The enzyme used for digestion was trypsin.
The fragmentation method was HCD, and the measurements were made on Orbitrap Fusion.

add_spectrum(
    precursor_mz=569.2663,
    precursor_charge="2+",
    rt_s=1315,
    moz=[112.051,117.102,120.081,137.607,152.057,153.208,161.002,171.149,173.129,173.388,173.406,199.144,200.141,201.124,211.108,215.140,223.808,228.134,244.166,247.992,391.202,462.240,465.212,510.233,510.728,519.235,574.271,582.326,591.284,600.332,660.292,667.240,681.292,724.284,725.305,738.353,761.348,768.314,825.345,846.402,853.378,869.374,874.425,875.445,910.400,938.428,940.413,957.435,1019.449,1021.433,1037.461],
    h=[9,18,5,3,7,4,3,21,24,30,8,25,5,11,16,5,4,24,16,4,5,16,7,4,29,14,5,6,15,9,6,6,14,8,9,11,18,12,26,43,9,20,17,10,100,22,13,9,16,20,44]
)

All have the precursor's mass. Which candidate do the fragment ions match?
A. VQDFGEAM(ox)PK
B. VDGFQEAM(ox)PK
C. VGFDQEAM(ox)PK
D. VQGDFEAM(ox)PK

VQGDFEAM(ox)PK, listed as D.

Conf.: 0.99
Fragment annotation:
244.166 → y(2)
391.202 → y(3)
462.240 → y(4)
591.284 → y(5)
738.353 → y(6)
853.378 → y(7)
910.400 → y(8)
228.134 → b(2)
846.402 → y(8)-CH4SO
1021.433 → y(9)-NH3
510.728 → y(9)-H2O++
211.108 → b(2)-NH3
200.141 → a(2)
120.081 → imm(F)